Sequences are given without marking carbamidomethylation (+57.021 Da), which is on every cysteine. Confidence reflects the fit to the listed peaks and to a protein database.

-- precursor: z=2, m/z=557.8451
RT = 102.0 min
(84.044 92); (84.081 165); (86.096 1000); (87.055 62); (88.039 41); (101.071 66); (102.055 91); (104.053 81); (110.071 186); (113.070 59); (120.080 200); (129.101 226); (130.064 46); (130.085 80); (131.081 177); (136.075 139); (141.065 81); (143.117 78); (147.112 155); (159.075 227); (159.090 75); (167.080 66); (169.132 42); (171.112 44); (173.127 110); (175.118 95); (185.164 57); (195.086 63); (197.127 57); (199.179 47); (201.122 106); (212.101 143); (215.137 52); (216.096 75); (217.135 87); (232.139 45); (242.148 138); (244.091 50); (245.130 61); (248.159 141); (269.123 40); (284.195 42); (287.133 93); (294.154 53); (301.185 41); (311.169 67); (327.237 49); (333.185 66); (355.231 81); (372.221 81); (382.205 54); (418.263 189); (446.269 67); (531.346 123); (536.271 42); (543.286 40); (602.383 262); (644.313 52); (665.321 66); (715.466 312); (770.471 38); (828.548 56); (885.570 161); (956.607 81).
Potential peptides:
1. ASAGLLALGLTK: very strong
Chemical formula: C50H91N13O15; Precursor mass error: -0.1 ppm; Share of listed intensity explained: 62%; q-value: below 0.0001; Organism: Sparus aurata; Precursor neutral mass: 1113.676 Da; Residues whose order the peaks leave open: A1-S2, G9-L10
Peaks accounted for: 84.081 [immonium K-NH3] | 86.096 [immonium L/I] | 129.101 [y1-H2O+] | 130.085 [y1-NH3+] | 131.081 [a2+] | 141.065 [b2-H2O+] | 143.117 [internal GL-CO] | 147.112 [y1+] | 159.075 [b2+] | 171.112 [internal GL] | 197.127 [internal LT-H2O] | 212.101 [b3-H2O+] | 215.137 [internal LT] | 216.096 [internal SAG] | 242.148 [internal AGL] | 248.159 [y2+] | 269.123 [b4-H2O+] | 284.195 [internal GLL] | 287.133 [b4+] | 355.231 [internal AGLL] | 382.205 [b5-H2O+] | 418.263 [y4+] | 531.346 [y5+] | 602.383 [y6+] | 715.466 [y7+] | 828.548 [y8+] | 885.570 [y9+] | 956.607 [y10+]

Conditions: This sample is of Sparus aurata origin. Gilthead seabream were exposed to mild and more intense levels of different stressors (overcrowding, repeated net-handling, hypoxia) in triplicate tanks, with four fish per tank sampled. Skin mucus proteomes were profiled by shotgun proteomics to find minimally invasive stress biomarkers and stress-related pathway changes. Sample details: material: skin mucus; treatment: hypoxia. Proteins were proteolysed with trypsin. Run on Q Exactive.